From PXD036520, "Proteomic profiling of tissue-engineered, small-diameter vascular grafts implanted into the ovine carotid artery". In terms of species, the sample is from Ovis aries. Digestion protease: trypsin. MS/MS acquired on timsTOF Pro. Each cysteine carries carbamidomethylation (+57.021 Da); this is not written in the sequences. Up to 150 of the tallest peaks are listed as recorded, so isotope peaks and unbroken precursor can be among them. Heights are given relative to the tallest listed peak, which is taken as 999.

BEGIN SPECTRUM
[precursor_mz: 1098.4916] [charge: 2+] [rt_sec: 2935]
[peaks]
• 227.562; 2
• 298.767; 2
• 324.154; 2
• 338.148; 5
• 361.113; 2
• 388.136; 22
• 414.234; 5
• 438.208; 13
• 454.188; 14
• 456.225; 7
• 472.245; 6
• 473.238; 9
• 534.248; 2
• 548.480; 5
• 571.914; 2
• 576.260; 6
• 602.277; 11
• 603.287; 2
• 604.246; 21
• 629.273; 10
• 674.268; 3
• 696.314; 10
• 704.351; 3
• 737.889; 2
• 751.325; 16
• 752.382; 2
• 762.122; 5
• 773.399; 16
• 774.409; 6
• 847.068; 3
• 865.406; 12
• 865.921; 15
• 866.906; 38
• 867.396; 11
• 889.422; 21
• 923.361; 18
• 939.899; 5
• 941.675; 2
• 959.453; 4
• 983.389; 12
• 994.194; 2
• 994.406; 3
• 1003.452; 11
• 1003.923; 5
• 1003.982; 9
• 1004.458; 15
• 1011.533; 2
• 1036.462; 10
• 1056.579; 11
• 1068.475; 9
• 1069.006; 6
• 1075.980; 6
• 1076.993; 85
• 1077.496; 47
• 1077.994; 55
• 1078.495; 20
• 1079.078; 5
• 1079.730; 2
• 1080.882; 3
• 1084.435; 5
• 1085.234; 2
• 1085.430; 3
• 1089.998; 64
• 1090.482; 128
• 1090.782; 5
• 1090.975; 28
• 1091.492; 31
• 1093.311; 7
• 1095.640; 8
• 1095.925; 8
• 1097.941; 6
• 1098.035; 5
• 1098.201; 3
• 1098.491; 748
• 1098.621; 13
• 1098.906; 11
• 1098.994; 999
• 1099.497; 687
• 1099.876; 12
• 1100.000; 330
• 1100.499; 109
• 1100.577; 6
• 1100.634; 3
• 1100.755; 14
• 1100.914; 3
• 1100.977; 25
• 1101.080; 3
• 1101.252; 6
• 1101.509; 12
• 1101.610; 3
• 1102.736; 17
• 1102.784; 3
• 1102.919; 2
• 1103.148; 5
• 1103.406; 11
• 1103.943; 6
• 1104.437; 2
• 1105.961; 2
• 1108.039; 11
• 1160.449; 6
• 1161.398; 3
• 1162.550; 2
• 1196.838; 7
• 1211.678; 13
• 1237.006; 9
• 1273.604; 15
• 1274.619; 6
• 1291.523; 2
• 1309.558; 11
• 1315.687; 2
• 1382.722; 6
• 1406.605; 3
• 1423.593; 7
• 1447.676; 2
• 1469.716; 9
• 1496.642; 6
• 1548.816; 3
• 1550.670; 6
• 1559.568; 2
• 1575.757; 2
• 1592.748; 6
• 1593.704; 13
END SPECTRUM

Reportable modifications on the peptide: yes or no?
Yes: carbamylation on the N-terminus.

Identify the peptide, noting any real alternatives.
[+43.0058]-FFEHFGDLSNADAVMNNPK (85%); or none of these (15%)

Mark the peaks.
338.148 b2, 472.245 y4, 576.260 a4, 604.246 b4, 751.325 b5, 773.399 y7, 774.409 y7 13C, 865.406 y16^2, 923.361 b7, 959.453 y9, 1003.452 y18^2, 1036.462 b8, 1089.998 p-NH3^2, 1098.491 p^2, 1098.994 p^2 13C, 1099.497 p^2 13C2, 1100.000 p^2 13C3, 1273.604 y12, 1291.523 b11-NH3, 1423.593 b12, 1592.748 y15, 1593.704 b14

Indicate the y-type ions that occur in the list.
y4, y7, y9, y12, y15, y16 and y18.

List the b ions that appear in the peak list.
b2, b4, b5, b7, b8, b12 and b14.